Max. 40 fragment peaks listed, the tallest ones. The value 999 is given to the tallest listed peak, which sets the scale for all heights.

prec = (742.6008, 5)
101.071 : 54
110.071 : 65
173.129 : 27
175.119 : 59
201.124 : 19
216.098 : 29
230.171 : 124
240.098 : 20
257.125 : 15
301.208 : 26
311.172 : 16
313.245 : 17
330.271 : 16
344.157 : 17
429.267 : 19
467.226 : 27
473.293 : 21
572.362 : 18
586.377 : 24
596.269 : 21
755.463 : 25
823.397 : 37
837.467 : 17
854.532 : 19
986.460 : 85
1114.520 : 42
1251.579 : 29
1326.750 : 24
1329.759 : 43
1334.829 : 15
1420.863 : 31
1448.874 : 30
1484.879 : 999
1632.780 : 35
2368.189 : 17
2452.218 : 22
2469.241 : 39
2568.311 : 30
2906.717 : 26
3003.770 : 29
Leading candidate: LSQQLDK[TMT6plex]VVTTNYK[TMT6plex]PVANHQYNIEYER (probable)
Modifications: a TMT 6/10/11-plex tag on K7 and a TMT 6/10/11-plex tag on K14
Mass error: -0.0 ppm
Intensity explained: 36%
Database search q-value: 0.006
Neutral mass: 3707.968 Da
Fragment annotation:
mz,ion
175.119,y_1
467.226,y_3
596.269,y_4
823.397,y_6
986.460,y_7
1114.520,y_8
1251.579,y_9
1632.780,y_13
2368.189,y_17
2469.241,y_18
2568.311,y_19
201.124,b_2
2452.218,y_18-NH3
311.172,b_3-H2O
173.129,a_2
344.157,internal SQQ
572.362,internal DK[TMT6plex]V
586.377,internal LDK[TMT6plex]
101.071,immonium Q
110.071,immonium H
230.171,cleaved tag

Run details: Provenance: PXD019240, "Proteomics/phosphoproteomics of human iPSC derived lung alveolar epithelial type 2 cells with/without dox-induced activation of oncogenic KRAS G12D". The sample was obtained from Homo sapiens. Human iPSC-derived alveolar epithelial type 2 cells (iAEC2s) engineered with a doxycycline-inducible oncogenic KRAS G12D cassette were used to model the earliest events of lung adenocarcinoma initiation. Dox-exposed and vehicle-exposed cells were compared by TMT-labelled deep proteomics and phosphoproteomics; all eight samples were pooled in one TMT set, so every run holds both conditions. Sample details: strain: iPSC line with NKX2-1 GFP and SFTPC tdTomato reporters; material: iPSC-derived alveolar epithelial type 2 cells; genotype: doxycycline-inducible KRAS G12D in AAVS1; extract: whole proteome; tmt mix: doxycycline vs vehicle. Protease used: trypsin. The data come from Q Exactive HF-X. Multiply charged fragments may be listed at their singly charged m/z, since the data were charge-deconvoluted.